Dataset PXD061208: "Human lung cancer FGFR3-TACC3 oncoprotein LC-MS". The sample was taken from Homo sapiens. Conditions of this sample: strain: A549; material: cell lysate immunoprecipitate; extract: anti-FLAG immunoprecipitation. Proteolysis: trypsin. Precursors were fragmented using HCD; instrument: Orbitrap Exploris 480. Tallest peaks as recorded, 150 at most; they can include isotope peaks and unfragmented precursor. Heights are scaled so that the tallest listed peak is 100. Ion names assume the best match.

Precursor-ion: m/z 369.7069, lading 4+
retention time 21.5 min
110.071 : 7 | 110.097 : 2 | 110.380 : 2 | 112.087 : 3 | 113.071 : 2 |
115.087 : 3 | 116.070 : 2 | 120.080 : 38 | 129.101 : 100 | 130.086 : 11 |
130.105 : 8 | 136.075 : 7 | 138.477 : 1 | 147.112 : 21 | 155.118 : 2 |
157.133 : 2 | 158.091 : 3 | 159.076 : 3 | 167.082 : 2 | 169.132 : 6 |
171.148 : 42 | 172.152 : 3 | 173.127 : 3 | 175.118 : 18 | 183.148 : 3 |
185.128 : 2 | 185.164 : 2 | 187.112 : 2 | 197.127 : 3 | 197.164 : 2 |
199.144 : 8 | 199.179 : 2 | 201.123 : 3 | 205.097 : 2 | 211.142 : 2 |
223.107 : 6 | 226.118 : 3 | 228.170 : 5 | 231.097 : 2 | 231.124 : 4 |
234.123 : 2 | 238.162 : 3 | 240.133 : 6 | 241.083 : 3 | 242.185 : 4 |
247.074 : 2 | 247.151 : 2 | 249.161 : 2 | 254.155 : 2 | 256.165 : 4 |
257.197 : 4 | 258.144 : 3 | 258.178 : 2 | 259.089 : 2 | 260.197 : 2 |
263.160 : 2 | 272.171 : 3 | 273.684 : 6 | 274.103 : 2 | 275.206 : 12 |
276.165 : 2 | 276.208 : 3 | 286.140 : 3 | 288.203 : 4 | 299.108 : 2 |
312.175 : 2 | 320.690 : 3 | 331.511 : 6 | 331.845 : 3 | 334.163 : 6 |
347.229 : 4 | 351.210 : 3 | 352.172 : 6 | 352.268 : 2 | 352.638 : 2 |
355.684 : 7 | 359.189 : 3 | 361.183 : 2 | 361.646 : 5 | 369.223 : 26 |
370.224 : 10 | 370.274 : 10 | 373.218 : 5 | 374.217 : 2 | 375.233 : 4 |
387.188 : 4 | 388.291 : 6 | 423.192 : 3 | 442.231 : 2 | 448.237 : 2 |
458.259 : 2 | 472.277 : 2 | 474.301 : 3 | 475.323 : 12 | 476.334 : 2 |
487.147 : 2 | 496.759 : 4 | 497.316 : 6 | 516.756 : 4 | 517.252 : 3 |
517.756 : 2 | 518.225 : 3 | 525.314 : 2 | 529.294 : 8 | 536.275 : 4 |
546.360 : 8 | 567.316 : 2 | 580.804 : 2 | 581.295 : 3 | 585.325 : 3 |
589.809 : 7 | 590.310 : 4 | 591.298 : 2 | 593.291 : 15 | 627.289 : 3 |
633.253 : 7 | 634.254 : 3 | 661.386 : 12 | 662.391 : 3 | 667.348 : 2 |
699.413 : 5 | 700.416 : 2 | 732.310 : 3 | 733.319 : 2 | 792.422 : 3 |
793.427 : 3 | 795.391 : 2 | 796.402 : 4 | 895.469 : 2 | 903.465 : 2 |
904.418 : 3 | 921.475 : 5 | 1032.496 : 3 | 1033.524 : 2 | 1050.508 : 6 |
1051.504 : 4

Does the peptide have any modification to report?
Negative.

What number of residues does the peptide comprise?
It has 13 residues.

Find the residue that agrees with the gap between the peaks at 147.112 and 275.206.
The distance between the peaks is 128.094, which fits the residue mass of lysine (K), 128.095.

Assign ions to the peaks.
* 129.101 = y1-H2O
* 130.086 = y1-NH3
* 130.105 = y1-H2O M+1
* 147.112 = y1
* 171.148 = a2
* 172.152 = a2 M+1
* 199.144 = b2
* 238.162 = y4^2
* 257.197 = y2-H2O
* 258.178 = y2-NH3
* 273.684 = y5^2
* 274.103 = internal DAS
* 275.206 = y2
* 276.208 = y2 M+1
* 387.188 = internal KEE
* 388.291 = y3
* 475.323 = y4
* 516.756 = y9-H2O^2
* 518.225 = internal KEEM
* 546.360 = y5
* 580.804 = y10-H2O^2
* 581.295 = y10-NH3^2
* 589.809 = y10^2
* 590.310 = y10^2 M+1
* 661.386 = y6
* 662.391 = y6 M+1
* 792.422 = y7
* 793.427 = y7 M+1
* 903.465 = y8-H2O
* 921.475 = y8
* 1032.496 = y9-H2O
* 1050.508 = y9
* 1051.504 = y9 M+1

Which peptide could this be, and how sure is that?
VVVKEEMDASIKK - 99%

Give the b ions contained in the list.
b2.

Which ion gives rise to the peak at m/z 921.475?
m/z 921.475 is due to y8, that is, the last 8 residues (EMDASIKK), charge 1+.

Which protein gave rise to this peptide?
Spermatogenesis-associated serine-rich protein 2 (SPATS2, Q86XZ4), residues 257 to 269.

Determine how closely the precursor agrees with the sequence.
-5.4 ppm, based on a calculated m/z of 369.7089.